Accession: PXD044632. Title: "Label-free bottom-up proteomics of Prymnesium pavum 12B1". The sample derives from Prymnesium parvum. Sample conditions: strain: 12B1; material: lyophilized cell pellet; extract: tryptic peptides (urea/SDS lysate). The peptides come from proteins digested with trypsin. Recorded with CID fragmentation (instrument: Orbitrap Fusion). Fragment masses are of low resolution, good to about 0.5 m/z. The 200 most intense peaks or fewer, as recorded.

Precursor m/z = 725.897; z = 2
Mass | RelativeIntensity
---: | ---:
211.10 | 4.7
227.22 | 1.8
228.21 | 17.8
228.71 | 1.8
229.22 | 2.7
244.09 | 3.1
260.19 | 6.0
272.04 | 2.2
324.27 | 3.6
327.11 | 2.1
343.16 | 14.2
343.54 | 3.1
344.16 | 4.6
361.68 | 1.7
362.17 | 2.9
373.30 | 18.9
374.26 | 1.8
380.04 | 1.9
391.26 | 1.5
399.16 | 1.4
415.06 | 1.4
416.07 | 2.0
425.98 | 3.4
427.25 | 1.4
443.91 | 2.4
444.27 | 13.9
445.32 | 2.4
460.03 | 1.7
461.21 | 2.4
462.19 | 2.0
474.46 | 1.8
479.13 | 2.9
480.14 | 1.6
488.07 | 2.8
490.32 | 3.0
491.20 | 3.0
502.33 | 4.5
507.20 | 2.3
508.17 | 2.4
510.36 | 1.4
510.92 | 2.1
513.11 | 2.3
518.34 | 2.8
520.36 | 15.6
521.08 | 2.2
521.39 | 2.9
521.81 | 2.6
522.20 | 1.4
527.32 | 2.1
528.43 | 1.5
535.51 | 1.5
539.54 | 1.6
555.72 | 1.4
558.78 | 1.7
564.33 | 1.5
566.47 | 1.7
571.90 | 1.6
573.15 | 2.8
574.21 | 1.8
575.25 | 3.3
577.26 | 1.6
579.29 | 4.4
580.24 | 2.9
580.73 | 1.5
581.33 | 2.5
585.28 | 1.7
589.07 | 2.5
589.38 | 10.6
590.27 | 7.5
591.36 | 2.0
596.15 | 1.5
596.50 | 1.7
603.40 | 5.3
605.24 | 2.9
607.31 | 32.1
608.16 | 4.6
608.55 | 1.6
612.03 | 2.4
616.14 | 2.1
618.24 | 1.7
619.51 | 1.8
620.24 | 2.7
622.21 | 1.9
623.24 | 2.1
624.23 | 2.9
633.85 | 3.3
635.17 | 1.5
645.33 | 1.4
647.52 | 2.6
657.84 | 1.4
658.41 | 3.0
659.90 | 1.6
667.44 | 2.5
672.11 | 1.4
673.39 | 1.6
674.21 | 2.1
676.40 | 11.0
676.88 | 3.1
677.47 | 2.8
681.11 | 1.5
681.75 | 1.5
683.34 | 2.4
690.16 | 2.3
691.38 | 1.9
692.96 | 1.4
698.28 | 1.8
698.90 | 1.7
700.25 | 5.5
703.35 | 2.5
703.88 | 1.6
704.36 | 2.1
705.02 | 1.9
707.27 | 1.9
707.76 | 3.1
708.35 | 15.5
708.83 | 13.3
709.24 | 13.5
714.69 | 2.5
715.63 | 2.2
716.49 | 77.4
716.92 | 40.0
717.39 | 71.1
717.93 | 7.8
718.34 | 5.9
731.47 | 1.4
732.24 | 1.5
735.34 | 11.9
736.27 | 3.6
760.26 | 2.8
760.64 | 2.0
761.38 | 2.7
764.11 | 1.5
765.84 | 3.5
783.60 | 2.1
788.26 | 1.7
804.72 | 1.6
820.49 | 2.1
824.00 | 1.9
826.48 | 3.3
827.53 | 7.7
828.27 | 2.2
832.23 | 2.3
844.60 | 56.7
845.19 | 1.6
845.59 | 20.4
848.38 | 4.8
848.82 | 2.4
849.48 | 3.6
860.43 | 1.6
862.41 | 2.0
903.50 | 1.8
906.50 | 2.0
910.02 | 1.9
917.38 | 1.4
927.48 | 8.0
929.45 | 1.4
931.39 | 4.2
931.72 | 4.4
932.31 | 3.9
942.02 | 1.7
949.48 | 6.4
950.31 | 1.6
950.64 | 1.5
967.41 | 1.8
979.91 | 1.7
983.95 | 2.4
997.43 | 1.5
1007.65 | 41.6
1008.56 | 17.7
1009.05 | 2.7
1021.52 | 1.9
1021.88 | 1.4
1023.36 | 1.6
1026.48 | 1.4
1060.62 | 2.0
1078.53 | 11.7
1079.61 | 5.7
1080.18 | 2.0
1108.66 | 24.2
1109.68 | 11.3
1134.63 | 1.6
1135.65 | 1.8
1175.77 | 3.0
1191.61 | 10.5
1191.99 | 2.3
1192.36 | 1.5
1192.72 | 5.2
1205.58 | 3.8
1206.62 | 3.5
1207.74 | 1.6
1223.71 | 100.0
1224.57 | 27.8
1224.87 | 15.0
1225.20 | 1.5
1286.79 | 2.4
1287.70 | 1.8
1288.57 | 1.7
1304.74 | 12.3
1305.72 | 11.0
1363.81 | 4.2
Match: VQDTYQPVFLLK
Probability correct: 0.99
Molecular formula: C69H107N15O19
Calculated monoisotopic mass: 1449.7868 Da
Share of listed intensity explained: 55%
Backbone bonds with an ion: 10 of 11
Source protein: Amine oxidase (AB1Y20_006570, A0AB34J111)
Species: Prymnesium parvum
Explained peaks: b2-NH3 (211.10), b2 (228.21), y2 (260.19), b3 (343.16), y3 (373.30), y3 isotope (374.26), b4 (444.27), b4 isotope (445.32), y4-H2O (502.33), y4 (520.36), a5 (579.29), b5-H2O (589.38), b5 (607.31), b5 isotope (608.16), y11^2+ (676.40), y6 (716.49), precursor-H2O^2+ (716.92), b6 (735.34), b6 isotope (736.27), y7-NH3 (827.53), y7 (844.60), b8 (931.39), y8 (1007.65), y8 isotope (1008.56), b9 (1078.53), b9 isotope (1079.61), y9 (1108.66), y9 isotope (1109.68), b10 (1191.61), y10 (1223.71), y10 isotope (1224.57), b11-H2O (1286.79), b11 (1304.74), b11 isotope (1305.72)